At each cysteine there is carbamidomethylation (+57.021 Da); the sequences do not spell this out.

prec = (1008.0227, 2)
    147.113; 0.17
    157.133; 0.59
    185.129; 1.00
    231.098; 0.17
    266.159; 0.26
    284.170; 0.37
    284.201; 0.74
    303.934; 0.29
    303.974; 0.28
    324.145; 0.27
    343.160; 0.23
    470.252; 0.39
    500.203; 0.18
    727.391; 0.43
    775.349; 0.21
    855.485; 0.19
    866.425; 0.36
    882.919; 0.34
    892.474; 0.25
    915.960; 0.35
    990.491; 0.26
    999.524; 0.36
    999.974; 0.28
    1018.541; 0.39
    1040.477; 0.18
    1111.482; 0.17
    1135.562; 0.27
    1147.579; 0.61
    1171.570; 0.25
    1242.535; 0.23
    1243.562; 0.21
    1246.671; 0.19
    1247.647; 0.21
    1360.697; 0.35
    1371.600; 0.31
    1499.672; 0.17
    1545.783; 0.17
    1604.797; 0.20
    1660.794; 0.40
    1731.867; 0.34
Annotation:
147.113: y1+
157.133: a2+
185.129: b2+
266.159: y2-H2O+
284.170: y2+
284.201: b3+
324.145: int. WH
343.160: int. NVE
470.252: y3+
727.391: y6+
855.485: y7+
866.425: b16++
915.960: y16++
999.524: prec-NH3++
1018.541: y8+
1147.579: y9+
1246.671: y10+
1360.697: y11+
1545.783: b15+
1660.794: y14+
1731.867: b16+
Suggested sequence: AIVAGDQNVEYKGTVWHK - confident
Molecular formula: C91H139N25O27
Theoretical neutral mass: 2014.0272 Da
Error: +1.8 ppm
Explained intensity: 65%
Bonds covered: 12 of 17
Protein match: Four and a half LIM domains protein 1 (Fhl1, P97447)
Protein's organism: Mus musculus
Measured neutral mass: 2014.031 Da

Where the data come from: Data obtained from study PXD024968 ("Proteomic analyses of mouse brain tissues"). Species of origin: Mus musculus. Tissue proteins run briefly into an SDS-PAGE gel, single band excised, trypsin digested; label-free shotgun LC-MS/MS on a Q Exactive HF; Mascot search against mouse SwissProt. The protein sample was treated with trypsin for digestion. Instrument: Q Exactive HF; fragmentation: HCD.